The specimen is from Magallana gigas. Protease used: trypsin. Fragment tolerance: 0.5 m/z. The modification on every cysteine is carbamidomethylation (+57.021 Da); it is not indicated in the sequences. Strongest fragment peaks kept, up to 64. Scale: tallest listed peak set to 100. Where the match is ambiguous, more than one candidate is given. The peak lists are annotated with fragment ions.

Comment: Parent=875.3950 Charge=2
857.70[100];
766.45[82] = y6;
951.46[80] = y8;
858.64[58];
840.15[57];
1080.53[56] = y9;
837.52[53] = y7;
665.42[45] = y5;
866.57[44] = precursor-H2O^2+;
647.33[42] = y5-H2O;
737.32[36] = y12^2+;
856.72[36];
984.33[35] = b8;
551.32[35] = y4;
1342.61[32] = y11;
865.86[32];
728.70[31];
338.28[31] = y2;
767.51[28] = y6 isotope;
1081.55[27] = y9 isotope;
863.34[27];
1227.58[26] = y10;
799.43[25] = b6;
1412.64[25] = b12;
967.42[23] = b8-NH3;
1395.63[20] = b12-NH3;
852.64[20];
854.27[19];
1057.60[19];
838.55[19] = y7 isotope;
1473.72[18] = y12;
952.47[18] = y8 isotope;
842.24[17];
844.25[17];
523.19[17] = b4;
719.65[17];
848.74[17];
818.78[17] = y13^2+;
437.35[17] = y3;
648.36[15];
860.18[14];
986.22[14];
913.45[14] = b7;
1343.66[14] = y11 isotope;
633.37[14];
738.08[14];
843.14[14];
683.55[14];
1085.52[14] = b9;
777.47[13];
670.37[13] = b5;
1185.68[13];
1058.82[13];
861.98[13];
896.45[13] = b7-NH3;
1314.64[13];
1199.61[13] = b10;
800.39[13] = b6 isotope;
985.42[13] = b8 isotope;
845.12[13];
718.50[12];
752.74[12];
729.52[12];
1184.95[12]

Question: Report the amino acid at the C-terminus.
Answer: Arginine, symbol R.

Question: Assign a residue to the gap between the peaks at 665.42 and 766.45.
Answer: The observed gap, 101.03, agrees with the residue mass of threonine (T), 101.05.

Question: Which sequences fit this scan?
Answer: LYMDFENATNNVYR 0.99

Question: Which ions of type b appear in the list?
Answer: b4, b5, b6, b7, b8, b9, b10 and b12.

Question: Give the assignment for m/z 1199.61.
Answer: The signal at m/z 1199.61 corresponds to b10, namely the first 10 residues (LYMDFENATN), charge 1+.

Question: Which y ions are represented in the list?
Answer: y2, y3, y4, y5, y6, y7, y8, y9, y10, y11, y12 and y13.